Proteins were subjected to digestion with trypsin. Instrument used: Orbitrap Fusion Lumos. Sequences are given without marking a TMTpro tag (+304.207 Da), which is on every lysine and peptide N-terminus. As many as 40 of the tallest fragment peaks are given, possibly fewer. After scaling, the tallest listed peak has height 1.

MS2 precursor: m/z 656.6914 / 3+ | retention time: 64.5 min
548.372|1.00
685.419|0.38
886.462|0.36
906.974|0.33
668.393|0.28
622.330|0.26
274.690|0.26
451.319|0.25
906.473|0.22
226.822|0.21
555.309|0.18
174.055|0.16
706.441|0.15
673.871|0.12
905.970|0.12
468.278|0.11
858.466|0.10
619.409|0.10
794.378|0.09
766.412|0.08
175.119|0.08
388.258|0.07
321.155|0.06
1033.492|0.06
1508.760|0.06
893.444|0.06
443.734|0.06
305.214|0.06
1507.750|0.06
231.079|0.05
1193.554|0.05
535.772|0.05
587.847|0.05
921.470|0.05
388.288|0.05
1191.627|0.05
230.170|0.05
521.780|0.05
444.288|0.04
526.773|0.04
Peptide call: RPLSW(diox)VVGDQGVYR
Match confidence: 0.40
Assigned peaks: 175.119 y1, 622.330 y5, 794.378 y7, 893.444 y8, 1507.750 y13, 587.847 b7(2+), 673.871 b9(2+), 766.412 b11(2+), 321.155 y2-NH3, 1193.554 y10-NH3, 305.214 tag ion, 1508.760 y13 isotope